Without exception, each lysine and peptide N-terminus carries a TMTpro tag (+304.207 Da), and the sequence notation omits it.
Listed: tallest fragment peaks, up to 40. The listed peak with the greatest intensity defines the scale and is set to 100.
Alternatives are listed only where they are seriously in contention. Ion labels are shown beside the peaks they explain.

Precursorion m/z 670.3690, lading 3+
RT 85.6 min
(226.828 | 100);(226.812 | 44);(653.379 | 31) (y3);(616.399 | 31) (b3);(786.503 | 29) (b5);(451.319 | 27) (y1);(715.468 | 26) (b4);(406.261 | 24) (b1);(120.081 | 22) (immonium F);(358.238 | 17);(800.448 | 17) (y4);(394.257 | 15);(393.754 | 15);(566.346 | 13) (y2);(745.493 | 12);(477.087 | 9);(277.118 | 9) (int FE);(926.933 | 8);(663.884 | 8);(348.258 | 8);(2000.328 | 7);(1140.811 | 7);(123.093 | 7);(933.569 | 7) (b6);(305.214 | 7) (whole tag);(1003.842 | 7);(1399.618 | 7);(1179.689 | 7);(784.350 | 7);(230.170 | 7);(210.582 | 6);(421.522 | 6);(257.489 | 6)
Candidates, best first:
#1 TPLVAFEM[Oxidation]FSDK, probability 99%
Modified residues: oxidation on M8
Calculated mass: 2008.0836 Da
Bonds covered: 9 of 11
Species: Bdellovibrio bacteriovorus

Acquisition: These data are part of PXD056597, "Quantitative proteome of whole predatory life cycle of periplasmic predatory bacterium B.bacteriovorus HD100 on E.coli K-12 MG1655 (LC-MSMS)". The sample was prepared from Bdellovibrio bacteriovorus HD100. Recorded for this sample: strain: HD100 and K-12 MG1655; material: cell pellet; genotype: wild type; medium: Ca/HEPES buffer. enzyme=trypsin. Mass spectrometer used: Orbitrap Fusion Lumos.